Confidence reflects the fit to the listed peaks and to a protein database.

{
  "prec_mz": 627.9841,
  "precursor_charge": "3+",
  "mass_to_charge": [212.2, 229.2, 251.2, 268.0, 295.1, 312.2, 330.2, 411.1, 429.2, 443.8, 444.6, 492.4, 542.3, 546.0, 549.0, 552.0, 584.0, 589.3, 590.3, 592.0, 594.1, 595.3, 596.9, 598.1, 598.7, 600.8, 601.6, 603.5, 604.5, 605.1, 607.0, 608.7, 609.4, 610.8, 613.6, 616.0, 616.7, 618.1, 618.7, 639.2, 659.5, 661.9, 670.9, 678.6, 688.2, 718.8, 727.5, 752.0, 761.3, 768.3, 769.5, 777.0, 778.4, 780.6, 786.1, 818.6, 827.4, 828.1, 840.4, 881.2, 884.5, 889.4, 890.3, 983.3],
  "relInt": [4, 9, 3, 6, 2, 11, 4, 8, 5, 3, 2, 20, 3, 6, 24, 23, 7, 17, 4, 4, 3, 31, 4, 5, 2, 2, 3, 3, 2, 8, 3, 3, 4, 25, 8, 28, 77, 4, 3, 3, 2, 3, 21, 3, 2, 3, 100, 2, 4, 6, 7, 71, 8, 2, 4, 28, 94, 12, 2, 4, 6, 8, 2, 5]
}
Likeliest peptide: NNTVIDELPFKS[+79.9663]PVTK
Assignment confidence: strong
Close rivals: NNTVIDELPFKSPVT[+79.9663]K - very weak
These differ only in where the modification sits.
Modified residues: phosphorylation on S12 | Calculated monoisotopic mass: 1880.9285 Da | Share of listed intensity explained: 57% | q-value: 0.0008 | Precursor neutral mass: 1880.930 Da
Ion assignments under the best match: y12++ 727.5, y14++ 827.4, y13++ 777.0, parent-H3PO4+++ 595.3, y9++ 549.0, y14+++ 552.0, y11++ or b12-H3PO4++ 670.9, y8++ 492.4, b3-H2O+ 312.2, b2+ 229.2, b4-H2O+ 411.1, y14-H3PO4++ 778.4, y10++ 613.6, y15++ 884.5, b4+ 429.2, y12-H3PO4++ 678.6, b5+ 542.3

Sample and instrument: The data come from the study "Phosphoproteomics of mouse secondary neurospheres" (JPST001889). Sample species: Mus musculus. The sample: material: secondary neurospheres (neural stem cells). enzyme=trypsin. Instrument = LTQ Orbitrap. Low-resolution MS/MS; allow 0.5 m/z on fragment masses.